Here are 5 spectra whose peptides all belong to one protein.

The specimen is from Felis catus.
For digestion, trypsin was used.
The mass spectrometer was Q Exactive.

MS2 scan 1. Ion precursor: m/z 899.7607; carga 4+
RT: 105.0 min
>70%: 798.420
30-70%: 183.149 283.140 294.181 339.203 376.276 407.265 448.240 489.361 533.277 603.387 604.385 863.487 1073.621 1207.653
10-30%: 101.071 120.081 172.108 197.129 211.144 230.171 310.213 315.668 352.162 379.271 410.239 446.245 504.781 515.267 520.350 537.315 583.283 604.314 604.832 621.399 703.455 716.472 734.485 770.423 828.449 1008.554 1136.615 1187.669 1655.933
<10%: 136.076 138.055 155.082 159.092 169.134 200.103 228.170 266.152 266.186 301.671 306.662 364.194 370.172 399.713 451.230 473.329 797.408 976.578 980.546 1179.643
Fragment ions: 376.276 = y1 +K(tmt), 489.361 = y2 +I, 604.385 = y3 +D, 703.455 = y4 +V, 863.487 = y5 +C(cam), 976.578 = y6 +L, 1073.621 = y7 +P, 537.315 = y7++, 1187.669 = y8 +N, 828.449 = y13++, 446.245 = b2 +(tmt)-TD, 533.277 = b3 +S, 798.420 = b6 +PPA, 1008.554 = b8 +PI, 1136.615 = b9 +Q, 1207.653 = b10 +A, 294.181 = y3-NH3++, 515.267 = b3-H2O, 770.423 = a6, 155.082 = internal PG, 169.134 = internal PV-CO, 172.108 = internal QA-CO, 183.149 = internal PI-CO, 197.129 = internal PV, 200.103 = internal QA, 211.144 = internal PI, 266.152 = internal PPA, 283.140 = internal PGQ, 310.213 = internal PVI, 339.203 = internal PIQ, 370.172 = internal PGQS, 407.265 = internal PPVI, 410.239 = internal APIQ, 520.350 = internal PPVIL, 583.283 = internal PGQSVN, 621.399 = internal PPVILT, 101.071 = immonium Q, 230.171 = whole tag
Best match: (tmt)-TDSPPAPIQAPPVILTLPGQSVNPLC(cam)VDIK(tmt)
Posterior probability: 0.99
Also possible: none

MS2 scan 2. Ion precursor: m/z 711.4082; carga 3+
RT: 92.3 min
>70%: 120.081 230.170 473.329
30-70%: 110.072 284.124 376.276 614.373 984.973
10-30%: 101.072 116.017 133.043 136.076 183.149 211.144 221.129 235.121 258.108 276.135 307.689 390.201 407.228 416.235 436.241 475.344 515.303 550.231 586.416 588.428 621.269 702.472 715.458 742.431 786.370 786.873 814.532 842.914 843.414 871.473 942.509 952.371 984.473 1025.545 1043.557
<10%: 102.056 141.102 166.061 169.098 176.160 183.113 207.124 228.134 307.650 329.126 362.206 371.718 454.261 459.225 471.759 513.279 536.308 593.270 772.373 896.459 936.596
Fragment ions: 376.276 = y1 +K(tmt), 473.329 = y2 +P, 586.416 = y3 +L, 715.458 = y4 +E, 814.532 = y5 +V, 416.235 = b2 +(tmt)-AD, 515.303 = b3 +V, 614.373 = b4 +V, 742.431 = b5 +Q, 871.473 = b6 +E, 942.509 = b7 +A, 1043.557 = b8 +T, 1025.545 = b8-H2O, 101.072 = immonium Q, 102.056 = immonium E, 120.081 = immonium F, 230.170 = whole tag
Best match: (tmt)-ADVVQEATFQVELPK(tmt)
Posterior probability: 0.99
Also possible: none

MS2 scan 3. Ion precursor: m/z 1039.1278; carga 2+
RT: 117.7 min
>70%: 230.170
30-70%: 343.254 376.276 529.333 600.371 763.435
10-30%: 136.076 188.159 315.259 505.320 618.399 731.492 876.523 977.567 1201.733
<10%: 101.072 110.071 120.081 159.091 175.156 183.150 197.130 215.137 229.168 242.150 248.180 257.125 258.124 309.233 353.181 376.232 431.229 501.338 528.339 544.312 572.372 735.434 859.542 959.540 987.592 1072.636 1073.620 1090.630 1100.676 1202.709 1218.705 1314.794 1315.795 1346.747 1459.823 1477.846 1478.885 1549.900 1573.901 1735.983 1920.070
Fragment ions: 376.276 = y1 +K(tmt), 505.320 = y2 +E, 618.399 = y3 +L, 731.492 = y4 +L, 859.542 = y5 +Q, 987.592 = y6 +Q, 1100.676 = y7 +I, 1201.733 = y8 +T, 1314.794 = y9 +L, 343.254 = b1 +(tmt)-L, 529.333 = b2 +W, 600.371 = b3 +A, 763.435 = b4 +Y, 876.523 = b5 +L, 977.567 = b6 +T, 1090.630 = b7 +I, 1218.705 = b8 +Q, 1346.747 = b9 +Q, 1459.823 = b10 +L, 959.540 = b6-H2O, 1072.636 = b7-H2O, 315.259 = a1, 501.338 = a2, 572.372 = a3, 735.434 = a4, 197.130 = internal LT-H2O, 215.137 = internal LT, 242.150 = internal IQ, 257.125 = internal QQ, 258.124 = internal WA, 101.072 = immonium Q, 136.076 = immonium Y, 159.091 = immonium W, 230.170 = whole tag, 1315.795 = y9 13C
Best match: (tmt)-LWAYLTIQQLLEK(tmt)
Posterior probability: 0.99
Also possible: none

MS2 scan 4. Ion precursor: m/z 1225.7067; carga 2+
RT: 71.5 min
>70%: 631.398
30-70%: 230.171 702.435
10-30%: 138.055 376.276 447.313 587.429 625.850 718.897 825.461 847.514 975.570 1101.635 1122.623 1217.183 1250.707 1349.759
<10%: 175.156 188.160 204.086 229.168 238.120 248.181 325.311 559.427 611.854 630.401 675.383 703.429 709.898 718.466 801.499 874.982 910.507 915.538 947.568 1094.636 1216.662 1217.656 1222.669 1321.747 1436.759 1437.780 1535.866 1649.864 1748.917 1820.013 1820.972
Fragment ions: 376.276 = y1 +K(tmt), 447.313 = y2 +A, 631.398 = y4 +PS, 702.435 = y5 +A, 801.499 = y6 +V, 915.538 = y7 +N, 1101.635 = y9 +SV, 587.429 = b1 +(tmt)-K(tmt), 718.466 = b2 +M, 847.514 = b3 +E, 975.570 = b4 +Q, 1122.623 = b5 +F, 1250.707 = b6 +Q, 1349.759 = b7 +V, 718.897 = b8++ +S, 1535.866 = b9 +V, 825.461 = b10++ +N, 874.982 = b11++ +V, 1820.013 = b12 +A, 910.507 = b12++, 709.898 = b8-H2O++, 559.427 = a1, 947.568 = a4, 1094.636 = a5, 1217.183 = precursor-NH3++, 230.171 = whole tag
Best match: (tmt)-K(tmt)MEQFQVSVNVAPSAK(tmt)
Posterior probability: 0.99
Also possible: none

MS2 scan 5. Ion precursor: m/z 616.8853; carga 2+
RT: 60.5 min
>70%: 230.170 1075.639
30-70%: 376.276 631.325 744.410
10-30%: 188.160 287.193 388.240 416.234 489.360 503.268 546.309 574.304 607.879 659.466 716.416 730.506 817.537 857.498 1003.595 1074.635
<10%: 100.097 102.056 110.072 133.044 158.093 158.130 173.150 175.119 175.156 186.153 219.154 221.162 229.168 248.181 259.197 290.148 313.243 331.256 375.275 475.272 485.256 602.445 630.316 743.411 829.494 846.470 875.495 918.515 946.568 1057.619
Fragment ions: 376.276 = y1 +K(tmt), 489.360 = y2 +I, 602.445 = y3 +L, 659.466 = y4 +G, 730.506 = y5 +A, 817.537 = y6 +S, 946.568 = y7 +E, 287.193 = b1 +(tmt)-G, 416.234 = b2 +E, 503.268 = b3 +S, 574.304 = b4 +A, 631.325 = b5 +G, 744.410 = b6 +L, 857.498 = b7 +I, 485.256 = b3-H2O, 259.197 = a1, 388.240 = a2, 475.272 = a3, 546.309 = a4, 716.416 = a6, 829.494 = a7, 607.879 = precursor-H2O++, 102.056 = immonium E, 230.170 = whole tag
Best match: (tmt)-GESAGLIK(tmt)
Posterior probability: 0.99
Also possible: none

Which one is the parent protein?
Inter-alpha-trypsin inhibitor heavy chain 4 (ITIH4, A0ABI7XZM6).

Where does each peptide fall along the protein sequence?
ADVVQEATFQVELPK (116-130), GESAGLIK (167-174), KMEQFQVSVNVAPSAK (179-194), LWAYLTIQQLLEK (601-613), TDSPPAPIQAPPVILTLPGQSVNPLCVDIK (780-809).

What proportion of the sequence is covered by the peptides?
They account for 82 of the protein's 988 residues (8%).